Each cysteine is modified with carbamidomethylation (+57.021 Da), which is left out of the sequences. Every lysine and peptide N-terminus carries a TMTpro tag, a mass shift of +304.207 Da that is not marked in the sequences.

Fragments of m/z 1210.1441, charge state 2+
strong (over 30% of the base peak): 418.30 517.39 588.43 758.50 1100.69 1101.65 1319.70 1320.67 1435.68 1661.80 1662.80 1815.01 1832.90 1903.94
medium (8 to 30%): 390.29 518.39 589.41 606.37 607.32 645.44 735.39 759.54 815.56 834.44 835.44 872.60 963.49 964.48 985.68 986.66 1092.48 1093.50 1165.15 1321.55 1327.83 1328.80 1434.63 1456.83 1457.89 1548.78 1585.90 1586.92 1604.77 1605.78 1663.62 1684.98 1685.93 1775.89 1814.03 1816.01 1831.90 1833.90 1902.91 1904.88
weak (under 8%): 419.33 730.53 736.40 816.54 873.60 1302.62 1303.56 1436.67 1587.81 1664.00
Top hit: IVAGLGGIDNIEEVEGCITR
Chance of being right: 75%
Other possibilities: IVAGLGGLDNIEEVEGCITR (prob. 25%)
The I/L forms fit the peaks equally well.
Peak assignments, taking the likeliest candidate: 606.37 is y5, 735.39 is y6, 834.44 is y7, 963.49 is y8, 1092.48 is y9, 1319.70 is y11, 1434.63 is y12, 1604.77 is y14, 1661.80 is y15, 1831.90 is y17, 1902.91 is y18, 418.30 is b1, 517.39 is b2, 588.43 is b3, 645.44 is b4, 758.50 is b5, 815.56 is b6, 872.60 is b7, 985.68 is b8, 1100.69 is b9, 1327.83 is b11, 1456.83 is b12, 1585.90 is b13, 1684.98 is b14, 1814.03 is b15, 1302.62 is y11-NH3, 390.29 is a1, 730.53 is a5, 419.33 is b1 M+1, 518.39 is b2 M+1, 589.41 is b3 M+1, 607.32 is y5 M+1, 736.40 is y6 M+1, 759.54 is b5 M+1, 816.54 is b6 M+1, 835.44 is y7 M+1, 873.60 is b7 M+1, 964.48 is y8 M+1, 986.66 is b8 M+1, 1101.65 is b9 M+1, 1303.56 is y11-NH3 M+1

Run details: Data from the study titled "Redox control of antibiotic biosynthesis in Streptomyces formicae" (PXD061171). The sample analysed here came from Streptomyces formicae. The sample: material: whole-cell biomass; medium: SFM agar; time: 5 days growth. Cleaved with trypsin. Instrument: Orbitrap Eclipse, CID. Low-resolution MS/MS; allow 0.5 m/z on fragment masses.